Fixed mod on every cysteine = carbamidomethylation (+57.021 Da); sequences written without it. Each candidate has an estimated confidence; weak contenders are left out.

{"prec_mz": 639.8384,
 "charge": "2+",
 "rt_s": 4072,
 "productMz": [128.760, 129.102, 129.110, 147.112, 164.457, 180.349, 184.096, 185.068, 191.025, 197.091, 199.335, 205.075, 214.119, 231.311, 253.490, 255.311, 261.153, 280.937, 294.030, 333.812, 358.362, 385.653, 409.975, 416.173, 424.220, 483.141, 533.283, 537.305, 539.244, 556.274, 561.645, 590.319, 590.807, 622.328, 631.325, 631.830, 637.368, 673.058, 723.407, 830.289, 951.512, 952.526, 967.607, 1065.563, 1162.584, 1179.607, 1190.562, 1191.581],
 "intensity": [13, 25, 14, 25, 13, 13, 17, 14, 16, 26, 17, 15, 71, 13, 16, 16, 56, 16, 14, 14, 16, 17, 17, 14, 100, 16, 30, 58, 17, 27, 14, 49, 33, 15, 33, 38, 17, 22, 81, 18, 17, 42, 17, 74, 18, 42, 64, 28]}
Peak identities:
* 129.102 = y1-18
* 147.112 = y1
* 197.091 = b2-17
* 214.119 = b2
* 261.153 = y2
* 424.220 = y3
* 533.283 = y8^2
* 537.305 = y4
* 539.244 = b4-17
* 556.274 = b4
* 631.325 = precursor-17^2
* 631.830 = precursor-17^2+i
* 723.407 = y6
* 951.512 = y7
* 1065.563 = y8
* 1162.584 = y9-17
* 1179.607 = y9
Best hit: VNNK[Succinyl]SVIYNK
Est. probability: 99%
Other contenders: none
Modified residues: succinylation on K4; Molecular formula: C56H91N15O19; Theoretical neutral mass: 1277.6616 Da; Error: +0.5 ppm; Cleavages seen: 8 of 9; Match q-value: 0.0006; Source protein: Cytochrome c oxidase subunit 1 (COX1, P00401); Position in protein: 484-493; Protein's organism: Saccharomyces cerevisiae

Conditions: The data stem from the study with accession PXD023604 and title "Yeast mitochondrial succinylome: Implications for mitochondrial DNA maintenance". Species of origin: Saccharomyces cerevisiae. Conditions of this sample: material: mitochondria (mitoplasts); genotype: wild type; extract: anti-succinyllysine enrichment. Digestion was done with trypsin. How were the spectra acquired? On LTQ Orbitrap Elite, using HCD.